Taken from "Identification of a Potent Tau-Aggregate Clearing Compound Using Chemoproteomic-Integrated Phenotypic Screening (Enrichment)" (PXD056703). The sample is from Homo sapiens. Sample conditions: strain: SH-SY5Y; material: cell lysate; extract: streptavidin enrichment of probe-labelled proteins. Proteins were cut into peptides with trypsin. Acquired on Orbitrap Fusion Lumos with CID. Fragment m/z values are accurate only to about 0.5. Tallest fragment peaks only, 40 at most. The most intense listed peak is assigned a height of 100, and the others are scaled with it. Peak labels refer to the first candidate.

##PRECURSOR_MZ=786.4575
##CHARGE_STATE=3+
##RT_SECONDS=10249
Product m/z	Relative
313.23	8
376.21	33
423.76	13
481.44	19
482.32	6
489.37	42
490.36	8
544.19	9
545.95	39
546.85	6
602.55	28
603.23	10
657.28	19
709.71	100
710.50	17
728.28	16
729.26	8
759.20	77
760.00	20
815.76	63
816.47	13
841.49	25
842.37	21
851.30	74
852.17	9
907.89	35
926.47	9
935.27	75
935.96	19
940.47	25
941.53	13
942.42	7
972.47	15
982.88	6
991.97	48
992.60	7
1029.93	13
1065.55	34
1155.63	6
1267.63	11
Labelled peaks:
y1 +K(tmt): 376.21
y2 +L: 489.37
y3^2 +K(tmt): 423.76
y4^2 +D: 481.44
y5^2 +E: 545.95
y6^2 +I: 602.55
y8^2 +DV: 709.71
y9^2 +V: 759.20
y10^2 +L: 815.76
y11^2 +A: 851.30
y12^2 +L: 907.89
y13^2 +E: 972.47
y14^2 +D: 1029.93
y15^2 +A: 1065.55
b5: 544.19
b6 +L: 657.28
b7 +A: 728.28
b8 +L: 841.49
b9 +V: 940.47
b12 +DVI: 1267.63
b15^2 +EDK(tmt): 935.27
b16^2 +L: 991.97
b15-NH3^2 or b15-H2O^2: 926.47
y2 13C: 490.36
b7 13C: 729.26
b9 13C: 941.53
Proposed peptide: DLADELALVDVIEDK(tmt)LK(tmt)
Assignment confidence: 99%
Modified residues: a TMT 6/10/11-plex tag on K15 and a TMT 6/10/11-plex tag on K17 | Theoretical neutral mass: 2356.3507 Da | Share of listed intensity explained: 85% | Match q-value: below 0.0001 | Organism: Homo sapiens | Order not shown by the fragments: D1-L2, D10-V11